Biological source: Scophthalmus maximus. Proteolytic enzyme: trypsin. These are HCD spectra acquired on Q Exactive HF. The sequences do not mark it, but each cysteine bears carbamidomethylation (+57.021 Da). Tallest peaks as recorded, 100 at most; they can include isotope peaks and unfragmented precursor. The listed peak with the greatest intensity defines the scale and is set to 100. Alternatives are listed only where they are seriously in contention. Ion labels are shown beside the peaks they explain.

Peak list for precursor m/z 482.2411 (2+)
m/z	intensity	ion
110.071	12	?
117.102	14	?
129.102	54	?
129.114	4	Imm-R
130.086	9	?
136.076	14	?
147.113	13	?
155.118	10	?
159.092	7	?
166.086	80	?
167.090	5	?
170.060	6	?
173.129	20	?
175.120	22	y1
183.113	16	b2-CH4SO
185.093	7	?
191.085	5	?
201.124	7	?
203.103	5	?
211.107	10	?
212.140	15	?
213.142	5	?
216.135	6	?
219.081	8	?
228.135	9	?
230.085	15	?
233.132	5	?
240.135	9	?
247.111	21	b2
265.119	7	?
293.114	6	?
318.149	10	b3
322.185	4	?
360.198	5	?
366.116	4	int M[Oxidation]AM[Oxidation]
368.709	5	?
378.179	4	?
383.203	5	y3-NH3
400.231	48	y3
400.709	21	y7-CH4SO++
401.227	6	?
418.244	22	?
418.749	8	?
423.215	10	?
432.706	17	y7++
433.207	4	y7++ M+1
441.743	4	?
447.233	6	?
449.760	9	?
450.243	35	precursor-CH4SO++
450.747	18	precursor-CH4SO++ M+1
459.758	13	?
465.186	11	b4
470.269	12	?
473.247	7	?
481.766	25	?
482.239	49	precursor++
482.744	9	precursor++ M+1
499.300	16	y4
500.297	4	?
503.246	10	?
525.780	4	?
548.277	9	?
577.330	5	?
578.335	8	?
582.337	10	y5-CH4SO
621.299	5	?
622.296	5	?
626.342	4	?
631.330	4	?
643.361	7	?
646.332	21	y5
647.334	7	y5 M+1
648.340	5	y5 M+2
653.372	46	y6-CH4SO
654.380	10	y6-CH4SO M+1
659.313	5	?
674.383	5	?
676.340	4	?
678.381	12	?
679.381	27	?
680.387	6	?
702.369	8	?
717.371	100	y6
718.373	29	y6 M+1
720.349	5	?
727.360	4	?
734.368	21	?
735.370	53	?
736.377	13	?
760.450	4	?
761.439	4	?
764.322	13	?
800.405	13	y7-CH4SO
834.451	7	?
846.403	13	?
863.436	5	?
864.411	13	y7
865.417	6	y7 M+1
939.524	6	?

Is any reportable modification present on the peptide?
Yes, namely oxidation on M2 and oxidation on M4.

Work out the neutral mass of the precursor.
(m/z − 1.00728) × 2 = 962.468 Da.

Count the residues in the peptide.
Number of residues: 8.

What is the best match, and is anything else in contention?
VM[Oxidation]AM[Oxidation]VPQR (confidence 0.99)
Likely also present: SKYEEMQTSANR, 3+, precursor 481.89. Ions: 216.135 -> b2, 360.198 -> y3, 447.233 -> y4, 548.277 -> y5, 676.340 -> y6